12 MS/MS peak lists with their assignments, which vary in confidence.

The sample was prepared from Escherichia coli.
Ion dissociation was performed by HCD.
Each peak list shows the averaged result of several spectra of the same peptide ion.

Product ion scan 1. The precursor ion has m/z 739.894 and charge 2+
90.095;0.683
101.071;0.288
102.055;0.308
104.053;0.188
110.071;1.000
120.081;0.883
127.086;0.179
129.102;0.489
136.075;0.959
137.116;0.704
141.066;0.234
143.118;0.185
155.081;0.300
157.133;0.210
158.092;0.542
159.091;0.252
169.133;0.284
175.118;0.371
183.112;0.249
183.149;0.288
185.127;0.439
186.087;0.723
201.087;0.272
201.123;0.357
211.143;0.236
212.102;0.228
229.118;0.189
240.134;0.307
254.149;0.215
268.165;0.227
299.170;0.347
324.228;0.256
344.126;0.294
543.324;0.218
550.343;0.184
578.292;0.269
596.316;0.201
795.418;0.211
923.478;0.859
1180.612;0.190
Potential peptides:
#1 NAISAVPVMPWR(+10)Q, probability 0.90
Modified residues: a heavy SILAC label on R12 | Molecular formula: C60[13C]6H105N15[15N]4O17S | Share of listed intensity explained: 26% | Bond coverage: 4 of 12 | Residues whose order the peaks leave open: N1-A2, S4-V6, P7-M9, P10-Q13
Peak labels:
101.071 → Imm-Q
104.053 → Imm-M
158.092 → a2
159.091 → Imm-W
186.087 → b2
268.165 → int(AVP)
299.170 → b3
596.316 → y4
923.478 → y7
1180.612 → y10

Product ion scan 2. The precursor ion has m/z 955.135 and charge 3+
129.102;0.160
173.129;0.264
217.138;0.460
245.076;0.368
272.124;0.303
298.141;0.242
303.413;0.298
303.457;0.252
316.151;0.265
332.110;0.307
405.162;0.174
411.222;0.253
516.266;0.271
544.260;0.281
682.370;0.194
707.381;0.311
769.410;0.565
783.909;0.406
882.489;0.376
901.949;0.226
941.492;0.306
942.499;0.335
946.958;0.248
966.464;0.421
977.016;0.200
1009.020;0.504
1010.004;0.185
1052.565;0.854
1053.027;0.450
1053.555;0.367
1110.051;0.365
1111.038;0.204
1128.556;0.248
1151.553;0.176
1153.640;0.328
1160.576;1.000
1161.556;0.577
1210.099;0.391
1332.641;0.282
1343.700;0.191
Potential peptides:
#1 LSDEVTDSPM(ox)VDKSW(kyn)TGLISTGITYK, probability 0.90
Modified residues: oxidation on M10 and oxidation to kynurenine on W15 | Molecular formula: C124H199N29O46S | Share of listed intensity explained: 67% | Bond coverage: 12 of 25 | Residues whose order the peaks leave open: L1-D3, D7-S8, P9-S14, G17-L18, T21-I23, T24-K26
Peak labels:
129.102 → y1-H2O
173.129 → a2
245.076 → int(DE)
298.141 → b3-H2O
316.151 → b3
332.110 → int(SDE)
411.222 → y3
516.266 → a5
544.260 → b5
682.370 → y6
707.381 → y13-NH3++
769.410 → y7
882.489 → y8
977.016 → y18-CH4SO++
1009.020 → y18++
1052.565 → y10
1053.555 → y10 isotope
1110.051 → y20++
1128.556 → y21-CH4SO++
1151.553 → y21-H2O++
1153.640 → y11
1160.576 → y21++
1161.556 → b22-H2O++
1210.099 → y22++
1343.700 → y12

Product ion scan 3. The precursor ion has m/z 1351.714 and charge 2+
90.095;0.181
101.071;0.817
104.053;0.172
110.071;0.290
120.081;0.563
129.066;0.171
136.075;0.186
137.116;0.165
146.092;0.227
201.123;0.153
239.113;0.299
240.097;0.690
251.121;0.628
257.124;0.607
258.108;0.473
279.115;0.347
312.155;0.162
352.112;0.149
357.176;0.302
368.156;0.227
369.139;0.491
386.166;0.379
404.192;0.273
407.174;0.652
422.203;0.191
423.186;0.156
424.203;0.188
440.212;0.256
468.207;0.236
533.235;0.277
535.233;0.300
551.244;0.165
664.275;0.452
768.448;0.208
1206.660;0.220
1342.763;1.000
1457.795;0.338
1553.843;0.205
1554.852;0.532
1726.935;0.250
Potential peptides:
#1 MFQQEVTITAPNGLHTR(+10)PAAQFVK(+8), probability 0.90
Modified residues: a heavy SILAC label on R17 and a heavy SILAC label on K24 | Molecular formula: C108[13C]12H190N28[15N]6O34S | Share of listed intensity explained: 52% | Bond coverage: 6 of 23 | Residues whose order the peaks leave open: M1-F2, V6-N12, G13-R17, P18-K24
Peak labels:
101.071 → Imm-Q
104.053 → Imm-M
110.071 → Imm-H
120.081 → Imm-F
137.116 → y1-H2O
251.121 → a2
279.115 → b2
357.176 → int(QEV)
368.156 → int(QQE-H2O)
386.166 → int(QQE)
404.192 → int(FQQ)
407.174 → b3
533.235 → int(FQQE)
535.233 → b4
664.275 → b5
768.448 → y7
1342.763 → y12

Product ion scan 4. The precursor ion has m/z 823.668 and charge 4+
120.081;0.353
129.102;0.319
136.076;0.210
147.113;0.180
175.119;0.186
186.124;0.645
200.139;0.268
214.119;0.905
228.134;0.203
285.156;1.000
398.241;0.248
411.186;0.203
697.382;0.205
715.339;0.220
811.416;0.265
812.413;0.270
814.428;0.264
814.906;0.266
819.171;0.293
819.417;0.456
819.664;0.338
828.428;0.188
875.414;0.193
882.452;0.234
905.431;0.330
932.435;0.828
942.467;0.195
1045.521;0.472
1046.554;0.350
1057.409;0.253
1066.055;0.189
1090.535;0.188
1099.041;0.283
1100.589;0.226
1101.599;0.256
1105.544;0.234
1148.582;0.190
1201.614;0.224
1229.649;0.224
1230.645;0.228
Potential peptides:
#1 KDDGWLLN(deam)FAGDQQATHSLVVLANGHQISR, probability 0.40
#2 KDDGWLLNFAGDQQATHSLVVLAN(deam)GHQISR, probability 0.20
#3 KDDGWLLNFAGDQ(deam)QATHSLVVLANGHQISR, probability 0.15
#4 KDDGWLLNFAGDQQ(deam)ATHSLVVLANGHQISR, probability 0.15
Peak labels for the first candidate:
120.081 → Imm-F
175.119 → y1
214.119 → y5+++
398.241 → int(VLAN)
697.382 → y6
715.339 → b6
811.416 → y7
812.413 → y7 isotope
819.171 → p-H2O++++
819.417 → p-NH3++++
819.664 → p-NH3++++ isotope
828.428 → b7
882.452 → y8
1066.055 → y20++
1090.535 → b9

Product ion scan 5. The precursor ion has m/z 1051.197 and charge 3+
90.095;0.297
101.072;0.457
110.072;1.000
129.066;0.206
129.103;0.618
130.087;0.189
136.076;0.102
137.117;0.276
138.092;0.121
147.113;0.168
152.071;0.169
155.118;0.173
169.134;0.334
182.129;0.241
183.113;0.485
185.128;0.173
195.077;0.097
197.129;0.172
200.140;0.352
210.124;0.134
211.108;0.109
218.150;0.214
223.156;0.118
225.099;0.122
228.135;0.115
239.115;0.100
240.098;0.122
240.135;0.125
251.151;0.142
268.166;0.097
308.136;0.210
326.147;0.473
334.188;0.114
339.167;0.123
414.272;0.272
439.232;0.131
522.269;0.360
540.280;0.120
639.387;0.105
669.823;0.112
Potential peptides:
#1 QVQQPVMDRYQQHGM(ox)APLTQEQKPVAK, probability 0.35
#2 QVQQPVM(ox)DRYQQHGMAPLTQEQKPVAK, probability 0.20
#3 something unlisted, probability 0.45
Peak labels for the first candidate:
101.072 → a1
110.072 → Imm-H
129.103 → y1-H2O
130.087 → y1-NH3
136.076 → Imm-Y
147.113 → y1
200.140 → a2
210.124 → b2-H2O
211.108 → b2-NH3
218.150 → y2
228.135 → b2
268.166 → int(PVA)
339.167 → b3-NH3
414.272 → y4

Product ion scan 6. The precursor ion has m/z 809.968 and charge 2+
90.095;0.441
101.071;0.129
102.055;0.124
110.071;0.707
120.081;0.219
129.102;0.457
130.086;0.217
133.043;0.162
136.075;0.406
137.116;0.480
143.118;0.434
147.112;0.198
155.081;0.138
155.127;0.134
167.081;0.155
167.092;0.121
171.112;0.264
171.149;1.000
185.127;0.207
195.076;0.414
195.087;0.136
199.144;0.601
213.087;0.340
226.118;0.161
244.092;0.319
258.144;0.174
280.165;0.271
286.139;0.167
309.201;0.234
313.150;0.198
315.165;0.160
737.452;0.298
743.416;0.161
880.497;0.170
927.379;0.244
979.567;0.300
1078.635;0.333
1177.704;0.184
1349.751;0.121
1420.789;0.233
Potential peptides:
#1 VVAGDVVVIR(+10)YEGPK(+8), probability 0.99
Modified residues: a heavy SILAC label on R10 and a heavy SILAC label on K15 | Molecular formula: C61[13C]12H121N13[15N]6O21 | Share of listed intensity explained: 41% | Bond coverage: 8 of 14 | Residues whose order the peaks leave open: G4-D5, I9-E12, G13-P14
Peak labels:
102.055 → Imm-E
136.075 → Imm-Y
137.116 → y1-H2O
155.127 → y1
171.149 → a2
199.144 → b2
244.092 → int(AGD)
309.201 → y3
880.497 → y7
979.567 → y8
1078.635 → y9
1177.704 → y10
1349.751 → y12
1420.789 → y13

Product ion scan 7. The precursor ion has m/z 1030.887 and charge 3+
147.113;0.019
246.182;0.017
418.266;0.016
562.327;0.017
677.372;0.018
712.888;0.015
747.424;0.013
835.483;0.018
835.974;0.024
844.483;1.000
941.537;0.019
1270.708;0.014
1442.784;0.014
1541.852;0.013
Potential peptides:
#1 M(ox)QVSVETTQGLGRRVTITIAADSIETAVK, probability 0.60
#2 something unlisted, probability 0.40
Peak labels:
147.113 → y1
246.182 → y2
418.266 → y4
747.424 → y7
835.483 → y16-H2O++
835.974 → y16-NH3++
844.483 → y16++

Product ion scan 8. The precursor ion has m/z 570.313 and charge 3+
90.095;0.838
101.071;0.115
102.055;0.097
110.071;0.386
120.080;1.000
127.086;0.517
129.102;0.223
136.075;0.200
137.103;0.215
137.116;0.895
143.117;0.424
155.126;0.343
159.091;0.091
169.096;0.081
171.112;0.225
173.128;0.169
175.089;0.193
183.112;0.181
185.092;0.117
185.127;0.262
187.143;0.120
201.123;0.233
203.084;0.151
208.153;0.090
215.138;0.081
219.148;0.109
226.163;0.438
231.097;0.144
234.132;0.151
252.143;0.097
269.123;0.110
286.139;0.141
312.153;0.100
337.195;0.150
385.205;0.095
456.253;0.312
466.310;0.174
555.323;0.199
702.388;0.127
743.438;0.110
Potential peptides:
#1 VDK(+8)IFGPGNAFVTEAK(+8), probability 0.90
Modified residues: a heavy SILAC label on K3 and a heavy SILAC label on K16 | Molecular formula: C66[13C]12H121N15[15N]4O23 | Share of listed intensity explained: 39% | Bond coverage: 5 of 15 | Residues whose order the peaks leave open: V1-A10, T13-E14
Peak labels:
102.055 → Imm-E
120.080 → Imm-F
137.116 → y1-H2O
155.126 → y1
208.153 → y2-H2O
226.163 → y2
269.123 → int(PGN)
337.195 → y3-H2O
456.253 → y4
555.323 → y5
702.388 → y6

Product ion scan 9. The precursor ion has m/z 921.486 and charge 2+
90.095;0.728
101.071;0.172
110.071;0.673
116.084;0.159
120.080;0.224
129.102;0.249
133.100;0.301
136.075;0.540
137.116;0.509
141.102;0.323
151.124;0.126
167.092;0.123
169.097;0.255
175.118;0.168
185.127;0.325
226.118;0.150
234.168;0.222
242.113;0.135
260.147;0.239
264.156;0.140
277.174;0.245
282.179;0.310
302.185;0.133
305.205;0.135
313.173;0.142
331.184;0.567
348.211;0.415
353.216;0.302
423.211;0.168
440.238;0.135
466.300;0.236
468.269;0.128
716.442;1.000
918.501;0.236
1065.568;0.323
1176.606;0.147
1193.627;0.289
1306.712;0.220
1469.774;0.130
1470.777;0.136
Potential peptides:
#1 APK(carb)YIQFSDHIIAPR(carb), probability 0.55
#2 something unlisted, probability 0.45
Peak labels:
101.071 → Imm-Q
110.071 → Imm-H
120.080 → Imm-F
136.075 → Imm-Y
141.102 → a2
169.097 → b2

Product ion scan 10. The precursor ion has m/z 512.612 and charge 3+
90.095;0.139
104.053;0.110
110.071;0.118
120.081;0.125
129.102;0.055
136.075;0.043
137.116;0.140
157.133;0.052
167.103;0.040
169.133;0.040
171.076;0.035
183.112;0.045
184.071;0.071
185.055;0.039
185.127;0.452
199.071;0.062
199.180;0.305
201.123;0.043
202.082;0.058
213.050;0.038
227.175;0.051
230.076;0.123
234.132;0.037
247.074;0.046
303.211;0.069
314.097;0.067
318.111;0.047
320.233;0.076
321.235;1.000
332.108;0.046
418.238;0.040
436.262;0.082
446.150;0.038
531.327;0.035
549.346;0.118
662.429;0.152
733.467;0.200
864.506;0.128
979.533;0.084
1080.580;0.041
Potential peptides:
#1 LLNDTDMAIIDK(+8)R(+10), probability 0.99
Modified residues: a heavy SILAC label on K12 and a heavy SILAC label on R13 | Molecular formula: C52[13C]12H112N12[15N]6O22S | Share of listed intensity explained: 71% | Bond coverage: 10 of 12 | Residues whose order the peaks leave open: N3-D4
Peak labels:
104.053 → Imm-M
185.127 → y1
199.180 → a2
202.082 → int(ND-CO)
227.175 → b2
230.076 → int(ND)
247.074 → int(DM)
314.097 → int(DTD-H2O)
318.111 → int(DMA)
321.235 → y2
332.108 → int(DTD)
436.262 → y3
446.150 → int(NDTD)
531.327 → y4-H2O
549.346 → y4
662.429 → y5
733.467 → y6
864.506 → y7
979.533 → y8
1080.580 → y9

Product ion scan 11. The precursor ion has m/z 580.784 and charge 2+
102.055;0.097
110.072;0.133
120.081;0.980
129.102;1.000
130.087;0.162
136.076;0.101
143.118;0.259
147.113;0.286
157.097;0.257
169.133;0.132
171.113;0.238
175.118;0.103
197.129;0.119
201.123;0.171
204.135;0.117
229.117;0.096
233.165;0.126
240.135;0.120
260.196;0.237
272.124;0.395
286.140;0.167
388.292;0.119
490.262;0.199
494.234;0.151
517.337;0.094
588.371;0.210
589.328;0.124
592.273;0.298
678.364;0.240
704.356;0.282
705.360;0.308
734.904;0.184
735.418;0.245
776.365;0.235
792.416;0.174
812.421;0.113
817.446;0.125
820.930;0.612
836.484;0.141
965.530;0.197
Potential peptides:
#1 (ac)-QGDLIC(cam)LDGK, probability 0.90
Modified residues: acetylation on the N-terminus and carbamidomethylation on C6 | Molecular formula: C48H81N13O18S | Share of listed intensity explained: 23% | Bond coverage: 4 of 9 | Residues whose order the peaks leave open: Q1-L4, C6-D8
Peak labels:
129.102 → y1-H2O
130.087 → y1-NH3
147.113 → y1
204.135 → y2
592.273 → y5
705.360 → y6

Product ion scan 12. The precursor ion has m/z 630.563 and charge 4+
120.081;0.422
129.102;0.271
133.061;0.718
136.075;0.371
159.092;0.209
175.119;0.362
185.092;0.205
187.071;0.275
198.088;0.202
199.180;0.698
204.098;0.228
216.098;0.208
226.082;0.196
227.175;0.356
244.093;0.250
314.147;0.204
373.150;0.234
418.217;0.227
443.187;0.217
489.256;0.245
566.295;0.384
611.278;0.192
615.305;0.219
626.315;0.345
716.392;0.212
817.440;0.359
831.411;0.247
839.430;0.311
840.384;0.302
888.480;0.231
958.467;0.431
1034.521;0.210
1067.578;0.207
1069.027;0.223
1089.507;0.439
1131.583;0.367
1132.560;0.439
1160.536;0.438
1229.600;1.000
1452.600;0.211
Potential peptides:
#1 SSNTASVVVLC(cam)TAPDEATAQDLAAK, probability 0.60
#2 something unlisted, probability 0.40
Peak labels:
129.102 → y1-H2O
443.187 → b5-H2O
615.305 → y12++
716.392 → y7
817.440 → y8
888.480 → y9
1132.560 → y11
1229.600 → y12